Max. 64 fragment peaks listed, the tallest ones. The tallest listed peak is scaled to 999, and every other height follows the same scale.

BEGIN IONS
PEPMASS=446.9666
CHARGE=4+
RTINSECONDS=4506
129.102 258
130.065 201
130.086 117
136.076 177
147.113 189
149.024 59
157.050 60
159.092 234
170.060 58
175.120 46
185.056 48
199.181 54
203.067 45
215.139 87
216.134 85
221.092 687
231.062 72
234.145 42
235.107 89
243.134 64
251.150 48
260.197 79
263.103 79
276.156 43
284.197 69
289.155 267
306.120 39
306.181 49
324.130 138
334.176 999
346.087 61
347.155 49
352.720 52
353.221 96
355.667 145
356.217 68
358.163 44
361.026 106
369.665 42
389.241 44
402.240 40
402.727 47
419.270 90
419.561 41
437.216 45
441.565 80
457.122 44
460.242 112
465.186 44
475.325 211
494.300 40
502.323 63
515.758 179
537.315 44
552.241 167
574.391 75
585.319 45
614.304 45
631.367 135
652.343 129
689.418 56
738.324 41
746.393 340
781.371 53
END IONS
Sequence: GEHIDWQDDDVSKIK
Assignment confidence: high
Competing matches: none found
Modifications: none; Formula: C77H117N21O28; Share of listed intensity explained: 28%; Bond coverage: 11 of 14; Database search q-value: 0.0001; Taxon: Saccharomyces cerevisiae; Order not shown by the fragments: G1-H3, S12-K13
Ion assignments:
mz,ion
129.102,y1-18
130.086,y1-17
147.113,y1
159.092,imm. W
260.197,y2
306.120,b3-18
324.130,b3
346.087,internal DDD
369.665,b6^2
402.727,y7^2
437.216,b4
460.242,y8^2
475.325,y4
515.758,y9-17^2
552.241,b5
574.391,y5
689.418,y6
738.324,b6

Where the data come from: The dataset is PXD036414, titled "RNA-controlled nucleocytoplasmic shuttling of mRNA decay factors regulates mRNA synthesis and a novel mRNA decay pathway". Source organism: Saccharomyces cerevisiae. Sample details: treatment: anti-FLAG pull-down (bait Xrn1-FLAG); extract: SDS-PAGE in-gel tryptic digest. Proteolytic enzyme: trypsin. Which instrument and fragmentation? Q Exactive and HCD.